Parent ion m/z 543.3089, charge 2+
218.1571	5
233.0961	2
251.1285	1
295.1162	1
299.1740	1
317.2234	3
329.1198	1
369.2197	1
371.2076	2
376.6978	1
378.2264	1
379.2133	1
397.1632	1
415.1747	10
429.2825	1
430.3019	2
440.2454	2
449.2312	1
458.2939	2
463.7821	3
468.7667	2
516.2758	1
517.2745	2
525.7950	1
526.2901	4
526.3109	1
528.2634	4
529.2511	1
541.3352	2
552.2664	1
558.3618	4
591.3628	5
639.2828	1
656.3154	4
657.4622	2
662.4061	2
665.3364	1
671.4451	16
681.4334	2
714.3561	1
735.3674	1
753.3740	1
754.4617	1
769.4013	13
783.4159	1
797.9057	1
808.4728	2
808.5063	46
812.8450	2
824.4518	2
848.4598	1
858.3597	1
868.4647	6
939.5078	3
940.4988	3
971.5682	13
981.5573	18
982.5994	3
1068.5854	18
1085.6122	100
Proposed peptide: NYHLQIVAK (99%)
Mods: none
Monoisotopic mass: 1084.6029 Da
Intensity explained: 68%
Bonds covered: 8 of 8
Protein's organism: Bos taurus
Order taken from the database: none
What each peak is:
| m/z | ion |
|---|---|
| 317.2234 | y(3) +VAK |
| 430.3019 | y(4) +I |
| 558.3618 | y(5) +Q |
| 671.4451 | y(6) +L |
| 808.5063 | y(7) +H |
| 971.5682 | y(8) +Y |
| 415.1747 | b(3) +NYH |
| 528.2634 | b(4) +L |
| 656.3154 | b(5) +Q |
| 769.4013 | b(6) +I |
| 868.4647 | b(7) +V |
| 939.5078 | b(8) +A |
| 541.3352 | y(5)-NH3 |
| 397.1632 | b(3)-H2O |
| 639.2828 | b(5)-NH3 |
| 1085.6122 | prec |

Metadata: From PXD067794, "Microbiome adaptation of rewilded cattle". The sample is from Bos taurus. Experimental condition: material: feces; setting: rewilded free-ranging herd, forest and coastal foraging; extract: microbial cell protein, in-gel tryptic digest. Digestion of the proteins employed trypsin. Instrument used: timsTOF Pro.